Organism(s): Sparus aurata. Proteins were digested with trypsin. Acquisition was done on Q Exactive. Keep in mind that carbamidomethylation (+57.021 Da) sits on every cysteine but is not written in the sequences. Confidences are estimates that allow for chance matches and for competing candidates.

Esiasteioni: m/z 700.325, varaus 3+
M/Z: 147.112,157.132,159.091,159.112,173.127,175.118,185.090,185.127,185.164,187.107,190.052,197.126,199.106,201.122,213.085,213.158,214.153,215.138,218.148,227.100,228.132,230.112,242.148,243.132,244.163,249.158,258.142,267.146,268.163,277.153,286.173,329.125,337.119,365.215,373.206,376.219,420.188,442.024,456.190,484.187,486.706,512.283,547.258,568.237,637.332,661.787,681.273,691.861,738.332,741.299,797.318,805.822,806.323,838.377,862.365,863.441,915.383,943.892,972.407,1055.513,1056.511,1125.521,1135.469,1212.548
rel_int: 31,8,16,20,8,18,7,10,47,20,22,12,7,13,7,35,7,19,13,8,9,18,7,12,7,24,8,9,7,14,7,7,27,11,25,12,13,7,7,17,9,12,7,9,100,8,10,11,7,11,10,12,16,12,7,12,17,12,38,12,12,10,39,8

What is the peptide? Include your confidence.
IVYLECSVYGPHMQCSR
Confidence: 99%

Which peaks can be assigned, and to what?
175.118 -> y1, 681.273 -> y5, 915.383 -> y7, 972.407 -> y8, 486.706 -> y8²⁺, 1135.469 -> y9, 568.237 -> y9²⁺, 741.299 -> y12²⁺, 805.822 -> y13²⁺, 862.365 -> y14²⁺, 943.892 -> y15²⁺, 213.158 -> b2, 376.219 -> b3, 797.318 -> y13-NH3²⁺, 185.164 -> a2, 806.323 -> y13²⁺ iso1

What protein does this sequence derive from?
Acylamino-acid-releasing enzyme (apeh, A0A671UZN5), residues 334 to 350.